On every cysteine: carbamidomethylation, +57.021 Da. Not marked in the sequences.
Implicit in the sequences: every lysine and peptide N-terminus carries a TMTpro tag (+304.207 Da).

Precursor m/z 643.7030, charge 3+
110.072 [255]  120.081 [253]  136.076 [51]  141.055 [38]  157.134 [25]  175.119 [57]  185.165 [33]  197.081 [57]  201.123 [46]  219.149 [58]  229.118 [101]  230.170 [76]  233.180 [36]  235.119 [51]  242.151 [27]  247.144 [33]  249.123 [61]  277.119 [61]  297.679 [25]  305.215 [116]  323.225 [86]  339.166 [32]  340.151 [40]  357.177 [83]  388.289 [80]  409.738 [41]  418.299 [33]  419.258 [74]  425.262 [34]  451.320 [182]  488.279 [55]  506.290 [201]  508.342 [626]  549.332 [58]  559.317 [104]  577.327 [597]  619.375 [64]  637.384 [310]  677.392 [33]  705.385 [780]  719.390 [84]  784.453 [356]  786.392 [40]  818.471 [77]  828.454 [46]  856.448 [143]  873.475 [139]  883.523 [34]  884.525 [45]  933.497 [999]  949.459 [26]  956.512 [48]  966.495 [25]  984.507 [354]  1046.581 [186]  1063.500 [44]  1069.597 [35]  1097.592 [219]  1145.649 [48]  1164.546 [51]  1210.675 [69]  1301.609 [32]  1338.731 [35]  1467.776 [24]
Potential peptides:
1. NSAQIDIVFEGK (confidence 0.99)
PTMs: only the fixed ones; Elemental formula: C74[13C]14H143N17[15N]4O26; Organism: Python bivittatus; Precursor neutral mass: 1928.087 Da
Assigned peaks: 120.081 is Imm-F; 201.123 is internal ID-CO; 219.149 is internal VF-CO; 229.118 is internal ID; 242.151 is internal QI; 247.144 is internal VF; 249.123 is internal FE-CO; 277.119 is internal FE; 305.215 is cleaved tag; 357.177 is internal QID; 419.258 is b1; 451.320 is y1; 488.279 is b2-H2O; 506.290 is b2; 508.342 is y2; 549.332 is a3; 559.317 is b3-H2O; 577.327 is b3; 619.375 is y3-H2O; 637.384 is y3; 677.392 is a4; 705.385 is b4; 784.453 is y4; 818.471 is b5; 883.523 is y5; 933.497 is b6; 1046.581 is b7; 1145.649 is b8

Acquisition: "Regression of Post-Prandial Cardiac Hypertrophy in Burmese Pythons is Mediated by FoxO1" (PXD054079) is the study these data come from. The sample under study is from Python bivittatus. Sample details: material: heart ventricle tissue; mixed: pooled feeding timepoints (TMT multiplex). Enzyme: trypsin. Instrument of acquisition: Q Exactive HF-X. The peak lists were processed by MaxQuant, which moves fragments of known charge to their 1+ m/z.